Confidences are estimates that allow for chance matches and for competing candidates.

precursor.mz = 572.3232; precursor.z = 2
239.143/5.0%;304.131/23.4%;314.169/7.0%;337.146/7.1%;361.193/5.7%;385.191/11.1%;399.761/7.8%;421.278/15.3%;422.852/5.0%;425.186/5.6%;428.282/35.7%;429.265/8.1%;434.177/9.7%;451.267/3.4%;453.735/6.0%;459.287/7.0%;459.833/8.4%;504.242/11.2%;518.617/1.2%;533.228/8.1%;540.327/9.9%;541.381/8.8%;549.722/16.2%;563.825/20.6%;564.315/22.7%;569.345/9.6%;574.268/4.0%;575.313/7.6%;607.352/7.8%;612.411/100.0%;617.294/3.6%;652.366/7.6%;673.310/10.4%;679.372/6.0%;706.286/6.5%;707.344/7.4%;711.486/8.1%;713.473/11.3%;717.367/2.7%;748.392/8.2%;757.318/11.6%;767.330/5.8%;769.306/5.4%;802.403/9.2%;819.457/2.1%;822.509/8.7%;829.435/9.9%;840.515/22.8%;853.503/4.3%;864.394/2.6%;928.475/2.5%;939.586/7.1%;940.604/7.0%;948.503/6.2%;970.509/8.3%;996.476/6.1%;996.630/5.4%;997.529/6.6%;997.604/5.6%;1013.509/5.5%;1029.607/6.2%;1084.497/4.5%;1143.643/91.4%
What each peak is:
| m/z | ion |
|---|---|
| 428.282 | y4 |
| 541.381 | y5 |
| 612.411 | y6 |
| 711.486 | y7 |
| 840.515 | y8 |
| 939.586 | y9 |
| 304.131 | b3 |
| 997.529 | b10 |
| 822.509 | y8-18 |
| 652.366 | b7-64 |
| 540.327 | precursor-64^2 |
| 1143.643 | precursor |
Candidate: M(ox)GVEVALPLAK
How sure: 99%
Modified residues: oxidation on M1 | Formula: C51H90N12O15S | Bond coverage: 7 of 10 | Order taken from the database: M1-G2, P8-A10

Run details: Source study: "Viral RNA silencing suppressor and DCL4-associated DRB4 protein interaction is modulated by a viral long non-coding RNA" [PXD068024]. Biological source: Nicotiana benthamiana. Recorded for this sample: material: leaf; treatment: TurboID-EYFP-p14 (bait); extract: streptavidin enrichment of biotinylated proteins; dose: 200 µM biotin; time: 40 h post-infiltration plus 6 h biotin; method: timsTOF Pro 2, DDA. The proteins had been digested by trypsin.